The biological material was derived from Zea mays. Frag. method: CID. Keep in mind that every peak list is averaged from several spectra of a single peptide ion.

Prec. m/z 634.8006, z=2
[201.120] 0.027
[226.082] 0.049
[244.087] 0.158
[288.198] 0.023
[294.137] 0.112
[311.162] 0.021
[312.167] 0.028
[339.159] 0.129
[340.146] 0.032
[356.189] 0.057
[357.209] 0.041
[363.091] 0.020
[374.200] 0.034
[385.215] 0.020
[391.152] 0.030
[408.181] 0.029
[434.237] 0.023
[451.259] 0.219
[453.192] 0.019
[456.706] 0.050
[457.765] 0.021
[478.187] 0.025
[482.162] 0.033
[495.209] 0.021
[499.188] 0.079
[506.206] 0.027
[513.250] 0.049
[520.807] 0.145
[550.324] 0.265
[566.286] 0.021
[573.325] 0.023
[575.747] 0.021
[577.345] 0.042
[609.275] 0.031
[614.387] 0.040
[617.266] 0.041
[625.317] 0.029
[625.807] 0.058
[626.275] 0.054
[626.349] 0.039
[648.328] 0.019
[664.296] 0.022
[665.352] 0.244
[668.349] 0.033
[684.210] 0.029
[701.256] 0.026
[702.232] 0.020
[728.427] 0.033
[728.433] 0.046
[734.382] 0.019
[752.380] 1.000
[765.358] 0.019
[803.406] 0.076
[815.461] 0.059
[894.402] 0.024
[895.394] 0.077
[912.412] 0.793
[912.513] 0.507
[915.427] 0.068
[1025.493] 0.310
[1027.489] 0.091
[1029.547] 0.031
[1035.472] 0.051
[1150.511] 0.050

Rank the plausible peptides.
ENLC(+57.02)SDVYLR
Estimated confidence: 0.99

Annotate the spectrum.
752.380 → y6+
912.412 → y7+
1025.493 → y8+
550.324 → y4+
665.352 → y5+
451.259 → y3+
244.087 → b2+
339.159 → b3-H2O+
499.188 → b4-H2O+
895.394 → y7-NH3+
626.275 → prec-NH3++
456.706 → y7++
513.250 → y8++
226.082 → b2-H2O+
340.146 → b3-NH3+
894.402 → y7-H2O+
434.237 → y3-NH3+
288.198 → y2+
363.091 → internal C(+57.02)SD
702.232 → b6-NH3+
648.328 → y5-NH3+

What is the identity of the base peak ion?
The peak at m/z 752.380 belongs to y6+, i.e. the last 6 residues (SDVYLR), charge 1+.

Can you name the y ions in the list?
y2, y3, y4, y5, y6, y7 and y8.